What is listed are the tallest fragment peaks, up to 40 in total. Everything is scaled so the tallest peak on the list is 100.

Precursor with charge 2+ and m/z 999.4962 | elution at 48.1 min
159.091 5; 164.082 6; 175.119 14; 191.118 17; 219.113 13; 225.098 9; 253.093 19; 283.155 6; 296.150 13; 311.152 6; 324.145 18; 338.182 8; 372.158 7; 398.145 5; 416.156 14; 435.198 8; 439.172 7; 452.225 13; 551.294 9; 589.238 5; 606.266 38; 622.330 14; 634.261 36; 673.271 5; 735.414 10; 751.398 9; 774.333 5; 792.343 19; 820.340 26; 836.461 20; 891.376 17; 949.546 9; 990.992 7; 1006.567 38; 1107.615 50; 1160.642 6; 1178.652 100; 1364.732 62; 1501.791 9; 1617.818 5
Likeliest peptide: AFYDHWATGLTLAVNYR
Certainty: 99%
PTMs: none; Formula: C94H132N24O25; Mass error: -0.8 ppm; Matched intensity: 92%; Bonds covered: 14 of 16; From protein: Outer membrane protein (VSAL_I1132, B6EJ86); Taxon: Aliivibrio salmonicida; Measured neutral mass: 1996.978 Da; Stretches of unproven order: A1-F2, Y3-D4
Fragment matches: {"175.12": "y1", "338.18": "y2", "452.23": "y3", "551.29": "y4", "622.33": "y5", "735.41": "y6", "836.46": "y7", "949.55": "y8", "1006.57": "y9", "1107.62": "y10", "1178.65": "y11", "1364.73": "y12", "1501.79": "y13", "751.40": "y13++", "219.11": "b2", "634.26": "b5", "820.34": "b6", "891.38": "b7", "435.20": "y3-NH3", "1160.64": "y11-H2O", "191.12": "a2", "606.27": "a5", "792.34": "a6", "225.10": "internal-DH-CO", "253.09": "internal-DH", "296.15": "internal-HW-CO", "324.15": "internal-HW", "416.16": "internal-YDH", "439.17": "internal-DHW", "159.09": "Imm-W"}

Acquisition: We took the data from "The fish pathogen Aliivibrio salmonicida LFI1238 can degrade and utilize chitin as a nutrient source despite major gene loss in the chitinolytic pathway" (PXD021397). The sample analysed here came from Aliivibrio salmonicida LFI1238. The digesting enzyme was trypsin. Run on Q Exactive, fragmented with HCD.